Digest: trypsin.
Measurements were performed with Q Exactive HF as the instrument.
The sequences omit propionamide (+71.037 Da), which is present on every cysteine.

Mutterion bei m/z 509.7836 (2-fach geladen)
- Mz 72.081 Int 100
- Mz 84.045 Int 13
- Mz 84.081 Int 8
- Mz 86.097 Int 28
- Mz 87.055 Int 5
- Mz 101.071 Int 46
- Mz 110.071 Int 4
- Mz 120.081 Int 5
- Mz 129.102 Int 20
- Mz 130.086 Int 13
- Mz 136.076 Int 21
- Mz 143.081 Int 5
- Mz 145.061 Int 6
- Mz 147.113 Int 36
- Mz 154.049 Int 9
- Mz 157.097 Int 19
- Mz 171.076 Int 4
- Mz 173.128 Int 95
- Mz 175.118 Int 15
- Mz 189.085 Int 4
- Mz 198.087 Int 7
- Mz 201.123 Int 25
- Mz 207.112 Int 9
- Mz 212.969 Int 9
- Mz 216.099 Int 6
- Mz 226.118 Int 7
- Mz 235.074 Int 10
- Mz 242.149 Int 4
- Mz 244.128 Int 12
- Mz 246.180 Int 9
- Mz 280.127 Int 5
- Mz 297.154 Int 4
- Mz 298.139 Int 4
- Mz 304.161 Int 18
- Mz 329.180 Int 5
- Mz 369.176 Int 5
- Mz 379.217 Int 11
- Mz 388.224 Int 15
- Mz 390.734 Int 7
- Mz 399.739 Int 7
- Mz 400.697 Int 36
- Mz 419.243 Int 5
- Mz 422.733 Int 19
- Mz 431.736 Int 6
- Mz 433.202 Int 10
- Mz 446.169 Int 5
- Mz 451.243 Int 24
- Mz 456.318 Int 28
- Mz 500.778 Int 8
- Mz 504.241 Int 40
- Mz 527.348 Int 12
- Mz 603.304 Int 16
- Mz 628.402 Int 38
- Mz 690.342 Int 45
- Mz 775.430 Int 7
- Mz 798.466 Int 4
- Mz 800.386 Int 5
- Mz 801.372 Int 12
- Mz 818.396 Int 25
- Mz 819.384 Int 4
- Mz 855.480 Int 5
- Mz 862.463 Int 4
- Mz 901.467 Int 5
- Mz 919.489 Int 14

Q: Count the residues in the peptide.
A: It has 10 residues.

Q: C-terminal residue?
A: Lysine, written K.

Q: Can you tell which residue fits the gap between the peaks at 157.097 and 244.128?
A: A difference of 87.031 is observed; it matches serine (S), residue mass 87.032.

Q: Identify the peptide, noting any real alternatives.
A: VGSM[Oxidation]TAPLVK, probability 99%

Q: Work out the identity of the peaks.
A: 147.113: y1 +K | 246.180: y2 +V | 456.318: y4 +PL | 527.348: y5 +A | 628.402: y6 +T | 775.430: y7 +M[Oxidation] | 388.224: y7^2+ | 862.463: y8 +S | 431.736: y8^2+ | 919.489: y9 +G | 157.097: b2 +VG | 244.128: b3 +S | 130.086: y1-17 | 379.217: y7-18^2+ | 798.466: y8-64 | 399.739: y8-64^2+ | 422.733: y8-18^2+ | 901.467: y9-18 | 451.243: y9-18^2+ | 226.118: b3-18 | 129.102: a2 | 500.778: parent-18^2+ | 145.061: int. GS | 235.074: int. SM[Oxidation] | 72.081: immonium V | 84.081: immonium K-17 | 86.097: immonium L/I
Another precursor seems to contribute: SLQSVAEER, 2+, precursor 509.76. Ions: 175.118: y1 | 201.123: b2 | 304.161: y2 | 329.180: b3 | 433.202: y3 | 504.241: y4 | 603.304: y5 | 690.342: y6 | 818.396: y7